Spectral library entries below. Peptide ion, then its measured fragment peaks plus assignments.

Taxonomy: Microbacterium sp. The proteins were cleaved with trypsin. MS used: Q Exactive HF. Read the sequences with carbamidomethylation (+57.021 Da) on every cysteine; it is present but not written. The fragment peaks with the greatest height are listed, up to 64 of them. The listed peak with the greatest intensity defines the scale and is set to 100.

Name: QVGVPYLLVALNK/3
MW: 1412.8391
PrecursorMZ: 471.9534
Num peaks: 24
129.10 94 y1-18
136.08 100 imm Y
147.11 18 y1
157.13 13 int(AL-28)
171.11 16 int(VA)
185.13 13 int(AL)
185.17 53
213.14 24
226.12 63
228.14 17 b2
233.13 57 int(PY-28)
244.13 16 y2-17
261.12 44 int(PY)
261.16 78 y2
284.20 46 int(LVA)
285.16 21 b3
339.20 19
366.21 23 b4-18
374.24 23 y3
384.23 24 b4
445.28 88 y4
544.35 77 y5
644.34 15 b6
657.43 69 y6
Chance of being right: 99%

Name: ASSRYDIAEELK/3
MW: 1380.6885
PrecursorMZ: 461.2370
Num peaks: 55
102.06 32 imm E
110.07 6
112.09 4 imm R-17
113.07 28
115.09 4
120.08 23
129.10 75 y1-18
130.09 60 y1-17
131.08 75 a2
136.08 6 imm Y
147.10 5
147.11 100 y1
157.13 3
159.08 40 b2
173.09 10 int(AE-28)
175.12 6
199.14 3
201.09 37 int(AE)
201.12 4
215.14 3 int(EL-28)
219.15 6
227.11 3
241.08 4 int(EE-18)
242.19 12 y2-18
243.13 3 int(EL)
259.09 13 int(EE)
260.20 80 y2
302.52 3
330.13 28 int(AEE)
371.23 27 y3-18
389.24 18 y3
417.26 3
443.21 4 int(IAEE)
500.27 12 y4-18
518.28 31 y4
522.23 17 int(SRYD)
589.32 52 y5
609.26 21
612.32 5 y10^2
619.24 5
635.31 4
655.83 5 y11^2
675.37 11
680.30 86 b6
702.41 10 y6
722.35 5
793.38 21 b7
835.39 5
922.43 11
936.44 4
964.43 20
1051.47 31
1077.53 5
1164.55 5
1165.54 5
Chance of being right: 99%